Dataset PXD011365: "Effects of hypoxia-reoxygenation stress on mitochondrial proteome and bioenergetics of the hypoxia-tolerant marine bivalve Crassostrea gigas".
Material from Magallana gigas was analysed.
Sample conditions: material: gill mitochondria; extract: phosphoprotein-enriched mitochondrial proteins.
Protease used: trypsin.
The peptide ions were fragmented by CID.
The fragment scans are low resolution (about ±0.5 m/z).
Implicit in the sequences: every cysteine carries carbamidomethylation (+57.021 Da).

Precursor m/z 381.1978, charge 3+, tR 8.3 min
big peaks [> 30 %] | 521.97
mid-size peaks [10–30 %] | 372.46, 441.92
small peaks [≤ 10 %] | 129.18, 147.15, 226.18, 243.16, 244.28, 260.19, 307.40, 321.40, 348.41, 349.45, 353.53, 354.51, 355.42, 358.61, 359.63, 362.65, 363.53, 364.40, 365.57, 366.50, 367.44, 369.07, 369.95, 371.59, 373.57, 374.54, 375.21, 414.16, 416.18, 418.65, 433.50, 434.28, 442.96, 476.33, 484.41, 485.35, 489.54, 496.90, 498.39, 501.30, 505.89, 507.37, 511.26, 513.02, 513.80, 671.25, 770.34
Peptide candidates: {"VCRPQEPQK": "almost certain"}
Chemical formula: C47H80N16O15S
Calculated monoisotopic mass: 1140.5710 Da
Precursor error: +0.5 ppm
Cleavages seen: 5 of 8
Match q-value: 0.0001
Protein: HRAS-like suppressor (CGI_10005487, K1PHS2)
Protein positions: 98-106
Order not shown by the fragments: P4-E6, P7-Q8
Peak assignments: y8++ 521.97; y7++ 441.92; y3 372.46; y6++ 363.53; b8++ 498.39; precursor-H2O+++ 375.21; y3 isotope 373.57